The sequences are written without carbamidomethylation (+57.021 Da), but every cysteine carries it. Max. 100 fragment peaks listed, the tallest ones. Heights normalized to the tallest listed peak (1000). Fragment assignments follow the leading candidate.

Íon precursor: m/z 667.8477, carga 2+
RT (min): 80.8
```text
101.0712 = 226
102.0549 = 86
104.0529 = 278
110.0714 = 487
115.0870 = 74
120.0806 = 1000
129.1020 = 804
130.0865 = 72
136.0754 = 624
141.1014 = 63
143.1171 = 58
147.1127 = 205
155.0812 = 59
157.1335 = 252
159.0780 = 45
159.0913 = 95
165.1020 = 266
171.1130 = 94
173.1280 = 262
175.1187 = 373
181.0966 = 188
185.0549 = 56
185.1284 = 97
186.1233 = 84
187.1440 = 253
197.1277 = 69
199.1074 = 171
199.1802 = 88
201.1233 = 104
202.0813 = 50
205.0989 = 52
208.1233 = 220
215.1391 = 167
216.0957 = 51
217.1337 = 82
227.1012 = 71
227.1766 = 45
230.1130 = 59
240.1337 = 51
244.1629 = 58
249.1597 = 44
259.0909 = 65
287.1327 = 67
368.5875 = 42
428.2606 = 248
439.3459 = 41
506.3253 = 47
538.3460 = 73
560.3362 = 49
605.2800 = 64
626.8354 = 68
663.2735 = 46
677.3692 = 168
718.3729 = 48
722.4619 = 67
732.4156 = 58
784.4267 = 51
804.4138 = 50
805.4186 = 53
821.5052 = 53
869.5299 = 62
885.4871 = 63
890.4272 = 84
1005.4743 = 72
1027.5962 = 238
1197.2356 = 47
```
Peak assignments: 147.1127 [y1] | 159.0780 [b2] | 216.0957 [b3] | 287.1327 [b4] | 784.4267 [b8] | 885.4871 [b9] | 129.1020 [y1-H2O] | 130.0865 [y1-NH3] | 102.0549 [imm. E]
Peptide call: TGGAVERLTDTSK - highly likely, 90%
Molecular formula: C54H95N17O22
Error: -2.2 ppm
Explained intensity: 15%
Bonds covered: 6 of 12
Protein's organism: Felis catus
Residues whose order the peaks leave open: T1-G2, V5-L8, D10-S12

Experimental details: The origin of the sample is Felis catus. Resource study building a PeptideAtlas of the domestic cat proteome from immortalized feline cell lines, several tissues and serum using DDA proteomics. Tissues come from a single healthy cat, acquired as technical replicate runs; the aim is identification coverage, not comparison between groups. Recorded for this sample: material: brain tissue; health: healthy. Protease used: trypsin. The mass spectrometer used was Q Exactive HF, with HCD as the fragmentation method.